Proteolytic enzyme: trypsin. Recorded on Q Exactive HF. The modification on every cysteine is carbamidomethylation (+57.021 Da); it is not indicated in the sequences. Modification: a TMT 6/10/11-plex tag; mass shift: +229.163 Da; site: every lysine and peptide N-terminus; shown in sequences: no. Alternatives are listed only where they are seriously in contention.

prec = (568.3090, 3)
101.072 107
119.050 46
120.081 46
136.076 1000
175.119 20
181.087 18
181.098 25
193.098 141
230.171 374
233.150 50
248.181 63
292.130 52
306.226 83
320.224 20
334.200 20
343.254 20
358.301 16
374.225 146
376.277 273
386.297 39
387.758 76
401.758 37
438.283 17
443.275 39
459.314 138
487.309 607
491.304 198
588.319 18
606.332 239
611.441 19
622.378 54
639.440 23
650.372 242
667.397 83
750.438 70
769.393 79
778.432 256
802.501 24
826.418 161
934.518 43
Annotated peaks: 101.072 is Imm-Q, 136.076 is Imm-Y, 230.171 is cleaved tag, 292.130 is int YQ, 374.225 is b2, 376.277 is y1, 459.314 is a3, 487.309 is b3, 491.304 is y2, 588.319 is y3-H2O, 606.332 is y3, 622.378 is a4, 650.372 is b4, 750.438 is a5, 769.393 is y4, 778.432 is b5, 826.418 is y5, 934.518 is b7
Match: SGIYQVGYDDK (prob. 0.99)
Monoisotopic mass: 1701.8979 Da
Intensity explained: 81%
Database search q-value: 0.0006
Observed mass: 1701.905 Da
Stretches of unproven order: S1-G2